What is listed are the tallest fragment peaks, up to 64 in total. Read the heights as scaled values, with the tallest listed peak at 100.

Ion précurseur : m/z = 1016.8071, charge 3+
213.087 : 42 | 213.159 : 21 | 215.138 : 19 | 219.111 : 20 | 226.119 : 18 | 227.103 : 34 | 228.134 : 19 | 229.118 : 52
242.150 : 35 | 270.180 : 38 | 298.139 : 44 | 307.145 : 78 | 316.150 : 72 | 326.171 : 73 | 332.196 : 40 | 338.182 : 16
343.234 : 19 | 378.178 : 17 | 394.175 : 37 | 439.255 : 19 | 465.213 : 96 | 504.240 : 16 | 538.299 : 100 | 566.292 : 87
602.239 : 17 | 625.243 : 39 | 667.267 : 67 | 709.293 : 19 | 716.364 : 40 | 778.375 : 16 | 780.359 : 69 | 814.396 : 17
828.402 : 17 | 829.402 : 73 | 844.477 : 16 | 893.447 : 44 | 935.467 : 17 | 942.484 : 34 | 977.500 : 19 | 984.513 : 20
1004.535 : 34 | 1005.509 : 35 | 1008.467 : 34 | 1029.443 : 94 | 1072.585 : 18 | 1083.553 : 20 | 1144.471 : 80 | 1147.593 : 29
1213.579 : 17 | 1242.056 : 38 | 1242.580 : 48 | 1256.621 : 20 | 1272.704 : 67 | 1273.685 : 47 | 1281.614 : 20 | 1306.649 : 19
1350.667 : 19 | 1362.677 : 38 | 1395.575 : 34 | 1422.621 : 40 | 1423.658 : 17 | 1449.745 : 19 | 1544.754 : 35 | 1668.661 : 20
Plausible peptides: {"LDSLHPDLIYNVSWNHN[+0.9840]GSLFC[+57.0215]SAC[+57.0215]K": 0.98}
Elemental formula: C134H198N36O42S2
Precursor mass error: +2.9 ppm
Intensity explained: 45%
Species: Homo sapiens
Neutral mass: 3047.399 Da
Peak assignments: 229.118 [b2] | 298.139 [b3-H2O] | 307.145 [y2] | 316.150 [b3] | 326.171 [PDL internal] | 338.182 [SLH internal] | 378.178 [y3] | 439.255 [PDLI internal] | 465.213 [y4] | 538.299 [a5] | 566.292 [b5] | 625.243 [y5] | 716.364 [PDLIYN internal] | 778.375 [b7] | 1004.535 [b9] | 1029.443 [y9] | 1144.471 [y10] | 1242.056 [y21 2+] | 1395.575 [y12] | 1449.745 [b13-H2O] | 1668.661 [y14]

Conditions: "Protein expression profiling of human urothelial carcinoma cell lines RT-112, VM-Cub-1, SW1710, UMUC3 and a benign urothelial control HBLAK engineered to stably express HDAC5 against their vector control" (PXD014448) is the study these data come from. Species: Homo sapiens. Recorded for this sample: strain: RT-112; material: cultured cells; genotype: HDAC5 overexpression (lentiviral); health: urothelial carcinoma; medium: DMEM GlutaMAX with 10% fetal calf serum. enzyme=trypsin. The instrument was Q Exactive, and the fragmentation method was HCD.